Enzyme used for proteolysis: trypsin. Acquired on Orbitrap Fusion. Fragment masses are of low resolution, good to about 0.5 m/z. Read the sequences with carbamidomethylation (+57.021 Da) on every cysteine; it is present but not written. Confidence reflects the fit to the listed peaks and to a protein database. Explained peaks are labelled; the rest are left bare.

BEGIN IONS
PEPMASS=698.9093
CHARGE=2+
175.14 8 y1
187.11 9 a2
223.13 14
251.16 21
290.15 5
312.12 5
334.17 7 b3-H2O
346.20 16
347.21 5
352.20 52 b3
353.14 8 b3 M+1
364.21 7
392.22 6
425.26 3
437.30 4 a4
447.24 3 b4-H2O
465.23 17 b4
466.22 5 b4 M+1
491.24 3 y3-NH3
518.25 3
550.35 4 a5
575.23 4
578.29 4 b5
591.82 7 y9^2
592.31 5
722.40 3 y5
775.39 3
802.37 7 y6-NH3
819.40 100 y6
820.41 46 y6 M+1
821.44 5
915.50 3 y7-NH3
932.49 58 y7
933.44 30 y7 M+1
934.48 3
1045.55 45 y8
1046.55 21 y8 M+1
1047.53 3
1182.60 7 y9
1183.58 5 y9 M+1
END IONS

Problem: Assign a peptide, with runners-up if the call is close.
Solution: TLHLLPTLWFR
Certainty: 0.99
Next best: none found